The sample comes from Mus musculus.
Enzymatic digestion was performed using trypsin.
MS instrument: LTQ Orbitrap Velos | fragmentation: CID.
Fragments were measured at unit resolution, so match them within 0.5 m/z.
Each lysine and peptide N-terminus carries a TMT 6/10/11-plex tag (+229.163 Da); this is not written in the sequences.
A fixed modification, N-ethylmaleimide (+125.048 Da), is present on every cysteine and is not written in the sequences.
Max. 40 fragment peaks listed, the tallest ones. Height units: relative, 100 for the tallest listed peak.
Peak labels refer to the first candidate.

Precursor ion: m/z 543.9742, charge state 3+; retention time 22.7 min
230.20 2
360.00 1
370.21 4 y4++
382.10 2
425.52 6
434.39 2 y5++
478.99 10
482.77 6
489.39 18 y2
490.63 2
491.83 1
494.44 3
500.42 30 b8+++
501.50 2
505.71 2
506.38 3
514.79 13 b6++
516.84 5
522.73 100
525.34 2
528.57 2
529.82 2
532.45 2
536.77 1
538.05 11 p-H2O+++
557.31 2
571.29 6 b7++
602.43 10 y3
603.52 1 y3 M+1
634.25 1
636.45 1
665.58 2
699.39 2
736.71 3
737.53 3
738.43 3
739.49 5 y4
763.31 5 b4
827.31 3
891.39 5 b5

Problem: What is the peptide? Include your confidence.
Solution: EQM[+15.9949]EQHLKL
Confidence in the match: 99%

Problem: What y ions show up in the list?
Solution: y2, y3, y4 and y5.

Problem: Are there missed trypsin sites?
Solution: Missed after K8; count 1.

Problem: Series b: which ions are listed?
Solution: b4, b5, b6, b7 and b8.

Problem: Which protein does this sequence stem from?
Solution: Medium-chain acyl-CoA ligase ACSF2, mitochondrial (Acsf2, Q8VCW8), residues 607 to 615.